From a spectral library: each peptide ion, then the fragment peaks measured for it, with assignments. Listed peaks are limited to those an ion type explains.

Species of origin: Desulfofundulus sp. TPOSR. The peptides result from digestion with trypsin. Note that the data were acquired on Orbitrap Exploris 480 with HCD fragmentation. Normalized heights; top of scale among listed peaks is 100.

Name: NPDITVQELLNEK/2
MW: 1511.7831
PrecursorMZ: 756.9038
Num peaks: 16
129.103 100 y1-H2O
130.087 9 y1-NH3
147.114 14 y1
212.103 48 b2
310.106 8 b3-NH3
327.133 12 b3
390.200 27 y3
440.218 18 b4
503.286 13 y4
745.417 14 y6
856.440 12 y7-NH3
873.477 20 y7
972.530 19 y8
1073.588 48 y9
1186.665 22 y10
1301.716 17 y11
Match confidence: 99%